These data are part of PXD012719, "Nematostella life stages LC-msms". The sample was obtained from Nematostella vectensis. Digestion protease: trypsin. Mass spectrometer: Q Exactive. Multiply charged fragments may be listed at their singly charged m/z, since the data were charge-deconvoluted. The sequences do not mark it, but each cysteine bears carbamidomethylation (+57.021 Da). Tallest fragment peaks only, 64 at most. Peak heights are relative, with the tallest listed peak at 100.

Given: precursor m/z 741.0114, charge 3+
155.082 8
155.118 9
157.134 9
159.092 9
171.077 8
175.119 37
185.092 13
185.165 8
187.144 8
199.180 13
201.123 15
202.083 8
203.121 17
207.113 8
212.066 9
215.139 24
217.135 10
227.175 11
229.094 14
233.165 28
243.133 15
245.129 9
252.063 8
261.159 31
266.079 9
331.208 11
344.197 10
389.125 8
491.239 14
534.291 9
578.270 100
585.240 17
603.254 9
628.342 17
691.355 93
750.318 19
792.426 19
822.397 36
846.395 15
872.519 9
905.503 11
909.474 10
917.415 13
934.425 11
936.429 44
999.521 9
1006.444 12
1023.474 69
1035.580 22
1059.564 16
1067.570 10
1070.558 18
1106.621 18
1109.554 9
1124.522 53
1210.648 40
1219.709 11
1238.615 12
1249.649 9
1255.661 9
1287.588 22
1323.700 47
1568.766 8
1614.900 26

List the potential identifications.
  NNCTIFLAYTSNMISCGVR (prob. 0.99)

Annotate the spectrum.
175.119,y1
187.144,int. TI-CO
201.123,int. IS
202.083,int. SN
212.066,b2-NH3
215.139,int. TI
229.094,b2
233.165,int. IF-CO
261.159,int. IF
331.208,y3
389.125,b3
491.239,y4
578.270,y5
585.240,b5-H2O
603.254,b5
691.355,y6
750.318,b6
822.397,y7
846.395,b7-NH3
917.415,b8-NH3
936.429,y8
1006.444,y9-NH3
1023.474,y9
1124.522,y10
1287.588,y11

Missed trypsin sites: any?
Zero.